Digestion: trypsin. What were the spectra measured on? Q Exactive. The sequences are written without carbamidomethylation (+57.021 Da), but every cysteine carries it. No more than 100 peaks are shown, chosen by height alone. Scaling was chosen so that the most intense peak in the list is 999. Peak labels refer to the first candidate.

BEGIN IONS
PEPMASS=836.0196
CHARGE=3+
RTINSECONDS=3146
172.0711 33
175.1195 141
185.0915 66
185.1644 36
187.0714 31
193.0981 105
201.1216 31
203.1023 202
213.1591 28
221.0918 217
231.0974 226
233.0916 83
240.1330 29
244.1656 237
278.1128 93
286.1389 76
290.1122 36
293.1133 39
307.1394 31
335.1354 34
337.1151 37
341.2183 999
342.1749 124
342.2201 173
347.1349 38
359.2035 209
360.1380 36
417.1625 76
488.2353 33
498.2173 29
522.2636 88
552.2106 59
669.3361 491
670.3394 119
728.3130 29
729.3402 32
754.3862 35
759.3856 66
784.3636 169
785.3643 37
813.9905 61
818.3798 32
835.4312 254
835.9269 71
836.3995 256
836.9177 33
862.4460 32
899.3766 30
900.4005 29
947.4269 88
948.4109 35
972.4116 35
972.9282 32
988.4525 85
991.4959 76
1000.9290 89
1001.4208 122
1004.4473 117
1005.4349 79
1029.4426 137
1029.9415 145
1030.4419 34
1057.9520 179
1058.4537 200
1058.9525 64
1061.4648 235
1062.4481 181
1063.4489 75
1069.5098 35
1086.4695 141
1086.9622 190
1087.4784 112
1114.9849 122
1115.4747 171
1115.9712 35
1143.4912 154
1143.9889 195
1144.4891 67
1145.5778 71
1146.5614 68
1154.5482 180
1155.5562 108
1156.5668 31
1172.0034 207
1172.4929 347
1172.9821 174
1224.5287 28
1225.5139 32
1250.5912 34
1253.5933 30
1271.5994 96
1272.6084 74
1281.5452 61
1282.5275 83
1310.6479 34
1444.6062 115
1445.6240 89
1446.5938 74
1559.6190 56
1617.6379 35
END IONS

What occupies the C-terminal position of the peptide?
Arginine [R].

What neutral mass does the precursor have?
From (m/z − 1.00728) × 3 we get 2505.037 Da.

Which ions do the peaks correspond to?
175.1195 = y1, 359.2035 = y3, 522.2636 = y4, 669.3361 = y5, 784.3636 = y6, 947.4269 = y7, 1004.4473 = y8, 1061.4648 = y9, 1224.5287 = y10, 1281.5452 = y11, 1444.6062 = y12, 972.4116 = y18^2, 1000.9290 = y19^2, 1029.4426 = y20^2, 1057.9520 = y21^2, 1086.4695 = y22^2, 1114.9849 = y23^2, 1143.4912 = y24^2, 1172.0034 = y25^2, 221.0918 = b2, 278.1128 = b3, 335.1354 = b4, 1062.4481 = b14, 1225.5139 = b15, 1282.5275 = b16, 1559.6190 = b19, 342.1749 = y3-NH3, 193.0981 = a2, 307.1394 = a4, 172.0711 = GGG internal, 185.0915 = PS internal, 670.3394 = y5+i, 785.3643 = y6+i, 1029.9415 = y20^2+i, 1030.4419 = y20^2+2i, 1058.4537 = y21^2+i, 1058.9525 = y21^2+2i, 1063.4489 = b14+i, 1086.9622 = y22^2+i, 1143.9889 = y24^2+i, 1144.4891 = y24^2+2i

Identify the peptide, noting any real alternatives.
YGGGGGGGGGGRGDYGYGGYDFYPSR, 99%

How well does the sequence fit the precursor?
By calculation the m/z is 836.0196, which means an error of 0.0 ppm.

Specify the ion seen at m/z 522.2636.
The ion y4 gives the peak at m/z 522.2636; it corresponds to the last 4 residues (YPSR), charge 1+.

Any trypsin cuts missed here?
missed=1; after R12.